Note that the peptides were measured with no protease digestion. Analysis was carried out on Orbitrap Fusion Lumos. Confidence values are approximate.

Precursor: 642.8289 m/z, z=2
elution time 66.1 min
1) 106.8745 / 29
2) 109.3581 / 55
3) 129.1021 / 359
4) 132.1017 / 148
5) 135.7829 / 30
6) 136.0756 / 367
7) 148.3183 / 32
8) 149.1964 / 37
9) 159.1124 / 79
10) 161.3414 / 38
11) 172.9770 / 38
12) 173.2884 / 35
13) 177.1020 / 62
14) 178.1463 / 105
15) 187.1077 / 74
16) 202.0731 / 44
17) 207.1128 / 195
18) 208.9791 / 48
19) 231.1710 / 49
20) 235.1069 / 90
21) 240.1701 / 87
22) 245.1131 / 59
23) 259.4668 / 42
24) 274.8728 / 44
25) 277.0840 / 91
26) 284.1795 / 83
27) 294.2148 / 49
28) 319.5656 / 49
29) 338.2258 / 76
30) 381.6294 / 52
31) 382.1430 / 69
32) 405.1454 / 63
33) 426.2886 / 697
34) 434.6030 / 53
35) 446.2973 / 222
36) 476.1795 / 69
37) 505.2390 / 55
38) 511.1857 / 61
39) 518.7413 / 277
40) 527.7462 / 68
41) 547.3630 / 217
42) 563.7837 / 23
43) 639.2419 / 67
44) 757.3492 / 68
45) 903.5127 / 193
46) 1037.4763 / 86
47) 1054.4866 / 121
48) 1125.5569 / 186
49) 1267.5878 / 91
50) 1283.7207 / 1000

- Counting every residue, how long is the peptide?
  11 amino acid residues.

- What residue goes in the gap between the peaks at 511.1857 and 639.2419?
  The step is 128.0562; glutamine (Q) has residue mass 128.0586 and matches it.

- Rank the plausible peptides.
  * YAM[Oxidation]EQSIKSVL: 99%

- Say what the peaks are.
  132.1017  y1
231.1710  y2
446.2973  y4
903.5127  y8
235.1069  b2
382.1430  b3
511.1857  b4
639.2419  b5
1054.4866  b9
527.7462  b9^2
518.7413  b9-18^2
207.1128  a2
405.1454  int. M[Oxidation]EQ
476.1795  int. AM[Oxidation]EQ
136.0756  imm Y

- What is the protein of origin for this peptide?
  Poly(U)-binding-splicing factor PUF60 (PUF60, Q9UHX1), residues 73 to 83.

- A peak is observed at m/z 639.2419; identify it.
  At m/z 639.2419: b5, corresponding to the first 5 residues (YAMEQ), charge 1+.

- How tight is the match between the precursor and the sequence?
  A theoretical m/z of 642.8288 puts the error at +0.1 ppm.